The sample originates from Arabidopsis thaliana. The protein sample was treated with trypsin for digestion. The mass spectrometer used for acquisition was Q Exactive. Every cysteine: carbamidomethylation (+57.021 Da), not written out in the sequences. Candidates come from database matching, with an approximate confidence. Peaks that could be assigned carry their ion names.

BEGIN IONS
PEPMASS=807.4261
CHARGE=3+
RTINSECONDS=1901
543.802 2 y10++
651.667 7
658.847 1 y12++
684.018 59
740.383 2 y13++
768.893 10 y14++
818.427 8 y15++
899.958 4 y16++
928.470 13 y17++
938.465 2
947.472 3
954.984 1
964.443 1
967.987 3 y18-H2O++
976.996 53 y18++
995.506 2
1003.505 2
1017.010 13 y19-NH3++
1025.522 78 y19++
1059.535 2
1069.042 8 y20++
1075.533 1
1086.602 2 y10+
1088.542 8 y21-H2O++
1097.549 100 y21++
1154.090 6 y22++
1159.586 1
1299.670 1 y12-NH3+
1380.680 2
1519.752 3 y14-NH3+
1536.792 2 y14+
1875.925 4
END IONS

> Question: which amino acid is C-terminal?
R, arginine.

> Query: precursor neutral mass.
2419.256 Da, from (m/z − 1.00728) × 3.

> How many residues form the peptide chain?
Length: 23 residues.

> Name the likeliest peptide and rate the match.
#1 LIGSPPGYVGYTEGGQLTEAVRR (prob. 99%)